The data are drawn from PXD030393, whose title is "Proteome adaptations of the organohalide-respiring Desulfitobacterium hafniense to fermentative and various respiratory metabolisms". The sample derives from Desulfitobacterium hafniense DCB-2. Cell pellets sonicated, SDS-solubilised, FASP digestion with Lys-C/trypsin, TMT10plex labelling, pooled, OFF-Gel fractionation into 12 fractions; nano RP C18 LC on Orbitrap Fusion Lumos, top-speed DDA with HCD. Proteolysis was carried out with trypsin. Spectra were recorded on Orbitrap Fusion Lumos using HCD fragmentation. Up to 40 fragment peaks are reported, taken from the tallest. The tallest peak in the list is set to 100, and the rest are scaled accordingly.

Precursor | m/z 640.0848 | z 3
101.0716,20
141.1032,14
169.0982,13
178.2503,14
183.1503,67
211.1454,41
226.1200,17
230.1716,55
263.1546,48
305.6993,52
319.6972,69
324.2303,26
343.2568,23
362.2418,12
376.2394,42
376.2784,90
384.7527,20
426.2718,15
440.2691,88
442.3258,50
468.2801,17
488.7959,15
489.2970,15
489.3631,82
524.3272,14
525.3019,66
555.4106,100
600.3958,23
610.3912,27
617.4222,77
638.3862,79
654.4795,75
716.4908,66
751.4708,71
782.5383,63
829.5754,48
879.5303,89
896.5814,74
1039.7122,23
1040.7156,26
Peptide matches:
#1 (+229.16)-THGLLQPILVQLK(+229.16) (99%)
Mods: a TMT 6/10/11-plex tag on the N-terminus and a TMT 6/10/11-plex tag on K13 | Elemental formula: C84[13C]8H158N20[15N]2O21 | Theoretical neutral mass: 1917.2181 Da | Precursor mass error: +7.5 ppm | Bonds covered: 11 of 12 | Source protein: ParB-like partition protein (Dhaf_4953, B8G0K9) | Location: 58-70 | Organism: Desulfitobacterium hafniense | Observed mass: 1917.233 Da | Residues whose order the peaks leave open: T1-H2
Fragment annotation: 101.0716 Q immonium, 183.1503 PI-CO internal, 211.1454 PI internal, 226.1200 QP internal, 230.1716 intact tag, 263.1546 b3²⁺, 319.6972 b4²⁺, 324.2303 PIL internal, 376.2394 b5²⁺, 376.2784 y1, 440.2691 b6²⁺, 468.2801 b2, 488.7959 b7²⁺, 489.2970 b7²⁺ iso1, 489.3631 y2, 525.3019 b3, 600.3958 y3-NH3, 610.3912 a4, 617.4222 y3, 638.3862 b4, 716.4908 y4, 751.4708 b5, 829.5754 y5, 879.5303 b6, 1039.7122 y7, 1040.7156 y7 iso1